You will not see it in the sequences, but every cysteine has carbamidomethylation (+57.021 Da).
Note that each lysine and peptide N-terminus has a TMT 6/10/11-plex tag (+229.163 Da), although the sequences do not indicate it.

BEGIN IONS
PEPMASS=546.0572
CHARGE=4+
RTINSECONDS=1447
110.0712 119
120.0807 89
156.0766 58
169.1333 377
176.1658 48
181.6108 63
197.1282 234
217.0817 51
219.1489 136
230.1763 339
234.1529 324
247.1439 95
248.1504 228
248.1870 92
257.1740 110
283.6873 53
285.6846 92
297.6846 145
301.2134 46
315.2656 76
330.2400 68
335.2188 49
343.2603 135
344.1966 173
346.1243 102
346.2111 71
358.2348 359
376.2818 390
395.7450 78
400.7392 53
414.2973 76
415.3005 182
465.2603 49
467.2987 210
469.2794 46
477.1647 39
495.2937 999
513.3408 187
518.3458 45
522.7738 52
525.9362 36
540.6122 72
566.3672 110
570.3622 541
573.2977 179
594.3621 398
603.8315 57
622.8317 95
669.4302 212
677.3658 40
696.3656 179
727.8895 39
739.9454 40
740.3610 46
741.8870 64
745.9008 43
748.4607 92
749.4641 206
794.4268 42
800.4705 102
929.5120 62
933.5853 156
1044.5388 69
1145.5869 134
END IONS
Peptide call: QHVPVFVTDEMVGHK
Estimated confidence: very strong, 99%
PTMs: only the fixed ones
Error: +8.2 ppm
Explained intensity: 74%
Backbone bonds with an ion: 14 of 14
From protein: Small ribosomal subunit protein uS19 (rpsS, P0A7U5)
Protein positions: 56-70
Species: Escherichia coli
Order taken from the database: none
Peaks accounted for:
* 110.0712 = immonium H
* 120.0807 = immonium F
* 169.1333 = internal VP-CO
* 197.1282 = internal VP
* 217.0817 = internal TD
* 219.1489 = internal VF-CO
* 247.1439 = internal VF
* 248.1504 = b2(2+)
* 257.1740 = y2(2+)
* 285.6846 = y3(2+)
* 297.6846 = b3(2+)
* 330.2400 = a1
* 335.2188 = y4(2+)
* 344.1966 = internal PVF
* 346.1243 = internal TDE
* 346.2111 = b4(2+)
* 358.2348 = b1
* 376.2818 = y1
* 395.7450 = b5(2+)
* 400.7392 = y5(2+)
* 465.2603 = y6(2+)
* 467.2987 = a2
* 469.2794 = b6(2+)
* 495.2937 = b2
* 513.3408 = y2
* 522.7738 = y7(2+)
* 566.3672 = a3
* 570.3622 = y3
* 573.2977 = y8(2+)
* 594.3621 = b3
* 622.8317 = y9(2+)
* 669.4302 = y4
* 696.3656 = y10(2+)
* 745.9008 = y11(2+)
* 794.4268 = y12(2+)
* 800.4705 = y5
* 929.5120 = y6
* 1044.5388 = y7
* 1145.5869 = y8

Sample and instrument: Organism: Escherichia coli. Digestion of the proteins employed trypsin. Peptides were fragmented with HCD and the spectra were recorded on Orbitrap Fusion.